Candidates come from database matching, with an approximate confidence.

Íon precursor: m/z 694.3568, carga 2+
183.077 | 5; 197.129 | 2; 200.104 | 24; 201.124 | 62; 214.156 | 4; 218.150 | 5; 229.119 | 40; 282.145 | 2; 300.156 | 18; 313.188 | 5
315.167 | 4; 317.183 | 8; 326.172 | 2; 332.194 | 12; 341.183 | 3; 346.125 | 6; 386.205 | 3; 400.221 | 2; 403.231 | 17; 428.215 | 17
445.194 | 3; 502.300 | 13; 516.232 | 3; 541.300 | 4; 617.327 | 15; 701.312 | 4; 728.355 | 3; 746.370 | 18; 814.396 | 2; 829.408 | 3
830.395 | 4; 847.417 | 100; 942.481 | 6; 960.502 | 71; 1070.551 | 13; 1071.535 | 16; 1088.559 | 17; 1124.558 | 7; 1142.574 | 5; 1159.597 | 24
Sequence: DIAQITEDVANAK (near certain)
Modifications: none; Calculated monoisotopic mass: 1386.6991 Da; Error: -0.0 ppm; Explained intensity: 92%; From protein: Nucleoporin NUP159 (NUP159, P40477); Protein's organism: Saccharomyces cerevisiae; Observed mass: 1386.699 Da; Residues the ladder does not order: D1-I2, A12-K13
Assignments: {"200.104": "int(AQ)", "201.124": "a2", "218.150": "y2", "229.119": "b2", "282.145": "b3-H2O", "300.156": "b3", "313.188": "int(IAQ)", "315.167": "y3-NH3", "332.194": "y3", "346.125": "int(TED)", "386.205": "y4-NH3", "400.221": "a4", "403.231": "y4", "428.215": "b4", "445.194": "int(TEDV)", "502.300": "y5", "541.300": "b5", "617.327": "y6", "728.355": "y7-H2O", "746.370": "y7", "829.408": "y8-H2O", "830.395": "y8-NH3", "847.417": "y8", "960.502": "y9", "1070.551": "y10-H2O", "1071.535": "y10-NH3", "1088.559": "y10", "1142.574": "y11-NH3", "1159.597": "y11"}

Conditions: Sample origin: Saccharomyces cerevisiae. Strep-Tactin affinity pull-down eluates reduced (TCEP), alkylated (IAA), S-trap tryptic digestion, OASIS desalting; nano-LC C18 (50 cm) 90 min gradient, data-dependent HCD on Orbitrap Fusion Lumos. The peptides result from digestion with trypsin. The experiment used Orbitrap Fusion Lumos as its mass spectrometer. Fragments with a clear isotope pattern were recalculated as singly charged ions.